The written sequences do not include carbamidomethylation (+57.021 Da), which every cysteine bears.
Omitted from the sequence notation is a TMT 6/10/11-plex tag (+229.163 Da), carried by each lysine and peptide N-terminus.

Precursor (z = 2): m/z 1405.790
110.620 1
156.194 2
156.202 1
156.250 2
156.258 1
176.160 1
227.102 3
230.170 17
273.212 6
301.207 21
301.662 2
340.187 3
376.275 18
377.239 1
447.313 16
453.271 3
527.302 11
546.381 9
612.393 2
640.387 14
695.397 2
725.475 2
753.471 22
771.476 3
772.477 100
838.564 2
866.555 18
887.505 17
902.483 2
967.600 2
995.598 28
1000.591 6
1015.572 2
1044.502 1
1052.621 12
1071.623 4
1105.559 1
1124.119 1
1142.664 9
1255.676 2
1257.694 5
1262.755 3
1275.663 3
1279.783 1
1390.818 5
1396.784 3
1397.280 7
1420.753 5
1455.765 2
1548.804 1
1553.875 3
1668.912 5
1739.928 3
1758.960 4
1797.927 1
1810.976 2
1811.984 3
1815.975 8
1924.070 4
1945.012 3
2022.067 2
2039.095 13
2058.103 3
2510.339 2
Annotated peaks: y1 at 376.275; y2 at 447.313; y3 at 546.381; y5 at 772.477; y6 at 887.505; y7 at 1000.591; y8 at 1071.623; y9 at 1142.664; y10 at 1257.694; y11 at 1420.753; y12 at 1548.804; y14 at 1758.960; y15 at 1815.975; y16 at 1945.012; y17 at 2058.103; y21 at 2510.339; y21^2 at 1255.676; b1 at 301.207; b3 at 527.302; b4 at 640.387; b5 at 753.471; b6 at 866.555; b7 at 995.598; b8 at 1052.621; b10 at 1262.755; b11 at 1390.818; b12 at 1553.875; b13 at 1668.912; b14 at 1739.928; b15 at 1810.976; b16 at 1924.070; b17 at 2039.095; b17-NH3 at 2022.067; a1 at 273.212; a4 at 612.393; a5 at 725.475; a6 at 838.564; a7 at 967.600; parent-H2O^2 at 1396.784; parent-NH3^2 at 1397.280; internal PE at 227.102; internal PEL at 340.187; internal PELL at 453.271; internal PELLLE at 695.397; tag ion at 230.170; b15 13C at 1811.984
Candidate sequences:
- APELLLEGPLQYDAAIDPEVAK (confident, 99%)
PTMs: only the fixed ones
Formula: C123[13C]8H210N26[15N]2O39
Backbone bonds with an ion: 18 of 21
Measured neutral mass: 2809.565 Da
Order taken from the database: P2-E3, P9-L10, P18-E19

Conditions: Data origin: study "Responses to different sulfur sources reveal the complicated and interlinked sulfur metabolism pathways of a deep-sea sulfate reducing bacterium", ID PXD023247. The sample was prepared from Oceanidesulfovibrio marinus. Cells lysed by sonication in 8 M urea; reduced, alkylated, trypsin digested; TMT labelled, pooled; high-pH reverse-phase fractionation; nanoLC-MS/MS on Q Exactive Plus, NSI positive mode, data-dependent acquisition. Experimental condition: run type: fraction series; strain: CS1; material: cells. The protein sample was treated with trypsin for digestion. Setup: Q Exactive Plus, HCD.